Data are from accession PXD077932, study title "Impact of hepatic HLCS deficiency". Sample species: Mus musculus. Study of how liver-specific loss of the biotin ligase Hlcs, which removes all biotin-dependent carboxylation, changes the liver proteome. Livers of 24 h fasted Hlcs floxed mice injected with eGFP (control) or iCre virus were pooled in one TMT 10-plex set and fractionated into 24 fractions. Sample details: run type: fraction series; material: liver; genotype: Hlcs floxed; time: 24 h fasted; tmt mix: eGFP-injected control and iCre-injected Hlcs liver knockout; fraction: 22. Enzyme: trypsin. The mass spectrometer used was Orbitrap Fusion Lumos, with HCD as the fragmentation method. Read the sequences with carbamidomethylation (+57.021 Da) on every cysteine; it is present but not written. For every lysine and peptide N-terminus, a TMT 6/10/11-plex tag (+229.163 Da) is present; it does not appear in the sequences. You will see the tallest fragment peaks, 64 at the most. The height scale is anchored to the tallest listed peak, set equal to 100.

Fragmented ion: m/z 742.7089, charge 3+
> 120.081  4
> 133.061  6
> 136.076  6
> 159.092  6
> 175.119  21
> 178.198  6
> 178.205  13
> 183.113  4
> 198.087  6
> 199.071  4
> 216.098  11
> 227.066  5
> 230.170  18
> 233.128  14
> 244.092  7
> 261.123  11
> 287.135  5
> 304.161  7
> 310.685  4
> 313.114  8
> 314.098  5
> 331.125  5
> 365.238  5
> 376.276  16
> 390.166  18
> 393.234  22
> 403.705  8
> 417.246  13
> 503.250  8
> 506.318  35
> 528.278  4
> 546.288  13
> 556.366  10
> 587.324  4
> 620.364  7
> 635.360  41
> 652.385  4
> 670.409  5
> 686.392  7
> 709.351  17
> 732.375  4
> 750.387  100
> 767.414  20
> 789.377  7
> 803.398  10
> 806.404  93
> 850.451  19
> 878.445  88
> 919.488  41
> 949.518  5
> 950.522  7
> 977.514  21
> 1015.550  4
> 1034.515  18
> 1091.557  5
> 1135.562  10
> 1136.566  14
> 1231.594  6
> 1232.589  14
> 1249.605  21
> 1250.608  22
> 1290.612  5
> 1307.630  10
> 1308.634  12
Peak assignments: 136.08 = imm(Y), 175.12 = y1, 198.09 = internal-NT-H2O, 216.10 = internal-NT, 230.17 = intact tag, 233.13 = internal-PY-CO, 244.09 = internal-DQ, 261.12 = internal-PY, 287.14 = y2-NH3, 304.16 = y2, 313.11 = internal-NTD-H2O, 331.13 = internal-NTD, 365.24 = a1, 390.17 = internal-PYE, 393.23 = b1, 403.71 = y6(2+), 417.25 = y3, 503.25 = internal-LPYE, 506.32 = b2, 528.28 = y4-H2O, 546.29 = y4, 635.36 = b3, 709.35 = y5, 732.38 = b4-H2O, 750.39 = b4, 789.38 = y6-NH3, 806.40 = y6, 850.45 = a5, 878.45 = b5, 919.49 = y7, 949.52 = a6, 977.51 = b6, 1034.52 = y8, 1091.56 = b7, 1135.56 = y9, 1136.57 = y9 iso1, 1231.59 = y10-H2O, 1232.59 = y10-NH3, 1249.61 = y10, 1250.61 = y10 iso1, 1290.61 = b9-NH3, 1307.63 = b9, 1308.63 = b9 iso1
Top candidate: YLEDQVNTDLPYEIER
Reliability: 0.99
Close rivals: none found
Formula: C96[13C]4H153N22[15N]O34
Matched intensity: 85%
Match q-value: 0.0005
Protein: Phosphoenolpyruvate carboxykinase, cytosolic [GTP] (Pck1, Q9Z2V4)
Location: 595-610
Taxon: Mus musculus
Order not shown by the fragments: none